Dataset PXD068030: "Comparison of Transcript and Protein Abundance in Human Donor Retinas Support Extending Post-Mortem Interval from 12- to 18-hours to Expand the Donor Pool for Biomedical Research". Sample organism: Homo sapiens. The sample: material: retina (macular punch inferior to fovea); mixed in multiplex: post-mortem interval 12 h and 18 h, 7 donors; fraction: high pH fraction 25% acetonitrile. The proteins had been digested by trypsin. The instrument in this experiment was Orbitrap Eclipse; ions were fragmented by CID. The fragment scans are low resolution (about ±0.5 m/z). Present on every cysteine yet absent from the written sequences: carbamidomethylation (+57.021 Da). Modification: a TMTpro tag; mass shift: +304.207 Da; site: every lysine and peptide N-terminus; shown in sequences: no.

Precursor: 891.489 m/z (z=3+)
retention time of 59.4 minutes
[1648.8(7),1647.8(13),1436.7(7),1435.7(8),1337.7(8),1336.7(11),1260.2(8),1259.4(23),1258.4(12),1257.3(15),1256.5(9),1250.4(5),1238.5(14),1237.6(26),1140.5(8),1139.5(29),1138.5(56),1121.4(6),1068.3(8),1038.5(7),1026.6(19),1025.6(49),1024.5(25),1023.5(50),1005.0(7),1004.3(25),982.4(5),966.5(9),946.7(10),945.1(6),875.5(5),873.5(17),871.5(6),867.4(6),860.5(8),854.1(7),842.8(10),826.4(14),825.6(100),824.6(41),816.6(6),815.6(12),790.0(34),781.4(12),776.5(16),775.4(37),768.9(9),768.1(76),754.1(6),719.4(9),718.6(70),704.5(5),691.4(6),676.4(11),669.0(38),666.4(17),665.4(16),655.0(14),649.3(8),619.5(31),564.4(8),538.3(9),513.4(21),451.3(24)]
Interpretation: SLGNVIHPDVVVN[+0.9840]GGQDQSK, almost certain
Intensity explained: 77%
Backbone bonds with an ion: 12 of 19
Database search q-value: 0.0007
Peak identities: 451.3 -> y1 | 513.4 -> b7^2+ | 538.3 -> y2 | 619.5 -> b9^2+ or y9^2+ | 649.3 -> y3-17 | 666.4 -> y3 | 669.0 -> y10^2+ or b10^2+ | 676.4 -> b4 | 704.5 -> y17^3+ | 718.6 -> y11^2+ or b11^2+ | 768.1 -> b12^2+ | 775.4 -> b5 | 776.5 -> b5 isotope | 781.4 -> y4 | 815.6 -> y13-18^2+ | 824.6 -> y13^2+ | 825.6 -> b13^2+ | 854.1 -> b14^2+ | 860.5 -> a6 | 871.5 -> b6-17 | 873.5 -> b15-18^2+ | 946.7 -> b16^2+ | 966.5 -> y6 | 1004.3 -> b17^2+ | 1023.5 -> y7 | 1024.5 -> y7 isotope | 1025.6 -> b7 | 1026.6 -> b7 isotope | 1068.3 -> b18^2+ | 1138.5 -> y8 | 1139.5 -> y8 isotope | 1237.6 -> y9 | 1238.5 -> y9 isotope | 1336.7 -> y10 or b10 | 1647.8 -> y13 | 1648.8 -> y13 isotope